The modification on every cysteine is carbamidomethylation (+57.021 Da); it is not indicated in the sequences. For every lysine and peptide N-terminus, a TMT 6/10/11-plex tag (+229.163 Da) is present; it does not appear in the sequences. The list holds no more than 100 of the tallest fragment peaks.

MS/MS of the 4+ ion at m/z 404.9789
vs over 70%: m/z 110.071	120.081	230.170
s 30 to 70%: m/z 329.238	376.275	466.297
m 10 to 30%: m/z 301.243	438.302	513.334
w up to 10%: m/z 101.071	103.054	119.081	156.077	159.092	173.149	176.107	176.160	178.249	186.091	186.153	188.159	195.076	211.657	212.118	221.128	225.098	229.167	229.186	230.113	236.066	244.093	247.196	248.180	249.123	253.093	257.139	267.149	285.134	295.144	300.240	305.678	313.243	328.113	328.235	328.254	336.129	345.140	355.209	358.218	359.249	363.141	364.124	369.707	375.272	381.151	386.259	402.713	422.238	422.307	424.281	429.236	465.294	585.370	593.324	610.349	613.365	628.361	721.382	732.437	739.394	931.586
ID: VHFFTQDHK
Certainty: confident
Molecular formula: C70[13C]8H115N17[15N]2O18
Precursor mass error: -0.7 ppm
Matched intensity: 86%
Cleavages seen: 7 of 8
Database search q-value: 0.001
Protein match: Protein phosphatase 1A (PPM1A, P35813)
Residues: 157-165
Marked peaks:
120.081 immonium F
110.071 immonium H
230.170 cleaved tag
329.238 b1
376.275 y1
466.297 b2
301.243 a1
438.302 a2
513.334 y2
628.361 y3
613.365 b3
267.149 internal FF-CO
739.394 y4-NH3
101.071 immonium Q
585.370 a3
253.093 internal DH
221.128 internal FT-CO
225.098 internal DH-CO
230.113 internal TQ
345.140 internal TQD
369.707 y4-H2O^2
305.678 y3-H2O^2
285.134 internal HF
295.144 internal FF
249.123 internal FT
429.236 y5^2
257.139 internal HF-CO
610.349 y3-H2O
244.093 internal QD
381.151 internal QDH
422.238 b5-H2O^2
359.249 y1-NH3

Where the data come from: Sample: Homo sapiens. Sample conditions: material: secretome (cell culture supernatant). enzyme=trypsin. Instrument = Q Exactive.